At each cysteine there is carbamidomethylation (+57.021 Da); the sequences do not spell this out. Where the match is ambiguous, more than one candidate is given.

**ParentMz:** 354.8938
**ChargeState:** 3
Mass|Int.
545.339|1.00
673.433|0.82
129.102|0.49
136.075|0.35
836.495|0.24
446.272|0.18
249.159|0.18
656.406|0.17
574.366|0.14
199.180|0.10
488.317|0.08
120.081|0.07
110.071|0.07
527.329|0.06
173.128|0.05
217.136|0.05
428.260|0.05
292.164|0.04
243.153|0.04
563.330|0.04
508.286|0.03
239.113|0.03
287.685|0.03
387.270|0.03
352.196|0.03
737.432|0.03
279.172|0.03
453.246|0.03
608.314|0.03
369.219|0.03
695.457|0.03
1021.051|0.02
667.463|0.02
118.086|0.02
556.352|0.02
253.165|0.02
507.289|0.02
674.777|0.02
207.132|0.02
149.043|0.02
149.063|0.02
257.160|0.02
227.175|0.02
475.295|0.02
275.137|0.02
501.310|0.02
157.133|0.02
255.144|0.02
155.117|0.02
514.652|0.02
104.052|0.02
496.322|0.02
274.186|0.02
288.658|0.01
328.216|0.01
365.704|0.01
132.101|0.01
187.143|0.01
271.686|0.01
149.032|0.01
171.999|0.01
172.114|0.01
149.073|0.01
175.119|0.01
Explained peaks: 118.086 y1; 274.186 y2; 387.270 y3; 488.317 y4; 545.339 y5; 673.433 y6; 836.495 y7; 475.295 y8(2+); 227.175 b2; 257.160 y2-17; 527.329 y5-18; 656.406 y6-17; 328.216 y6-18(2+); 501.310 b4-17; 279.172 b5-18(2+); 199.180 a2; 292.164 internal-YK; 428.260 internal-GTLR; 136.075 imm. Y
Plausible peptides: {"ILYKGTLRV": "confident"}
Modifications: none
Molecular formula: C50H87N13O12
Matched intensity: 61%
Bond coverage: 8 of 8
Source protein: CCR4-NOT transcription complex subunit 1 (CNOT1, A5YKK6)
Precursor neutral mass: 1061.660 Da
Stretches of unproven order: none

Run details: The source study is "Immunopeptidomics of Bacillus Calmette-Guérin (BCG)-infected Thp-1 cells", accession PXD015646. Experimental condition: organism: Homo sapiens infected with Mycobacterium bovis BCG; strain: THP-1; material: macrophage-like cells (PMA-differentiated); treatment: infection with BCG-GFP; extract: HLA class I-bound peptides (W6/32 immunoprecipitation); fraction: pooled odd HPLC fractions. Which protease was used? None; the peptides were measured undigested. Measured on Orbitrap Fusion Lumos.